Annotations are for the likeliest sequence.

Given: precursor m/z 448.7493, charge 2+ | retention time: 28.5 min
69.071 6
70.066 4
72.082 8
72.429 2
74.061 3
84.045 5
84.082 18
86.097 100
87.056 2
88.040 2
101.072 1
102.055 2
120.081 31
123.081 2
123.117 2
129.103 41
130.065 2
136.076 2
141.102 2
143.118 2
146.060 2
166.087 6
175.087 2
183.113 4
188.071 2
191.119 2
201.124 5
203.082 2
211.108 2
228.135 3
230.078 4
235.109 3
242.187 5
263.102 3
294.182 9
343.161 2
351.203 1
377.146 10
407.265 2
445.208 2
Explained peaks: y(1) +F = 166.09; y(2) +K = 294.18; y(3) +L = 407.27; b(2) +IN = 228.14; b(3) +D = 343.16; b(2)-NH3 = 211.11; internal ND = 230.08; internal DF-CO = 235.11; internal LK = 242.19; internal DF = 263.10; internal NDF = 377.15; imm(K-NH3) = 84.08; imm(L/I) = 86.10; imm(N) = 87.06; imm(D) = 88.04; imm(F) = 120.08
Proposed peptide: INDFLKF
Match confidence: 0.95
Mods: none | Formula: C44H65N9O11 | Monoisotopic mass: 895.4804 Da | Precursor error: +4.1 ppm | Protein match: Multidrug efflux system protein (NITMOv2_0025, A0A0K2G6J6) | Organism: Nitrospira moscoviensis | Neutral mass: 895.484 Da

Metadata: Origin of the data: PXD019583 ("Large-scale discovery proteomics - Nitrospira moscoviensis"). Biological source: Nitrospira moscoviensis. Sample details: strain: M-1; genome: NZ_CP011801.1; material: cells; medium: NOB mineral salts medium with nitrite; setting: membrane bioreactor, steady state; extract: membrane protein fraction (DDM solubilised). The peptides come from proteins digested with chymotrypsin. What were the spectra measured on? Q Exactive.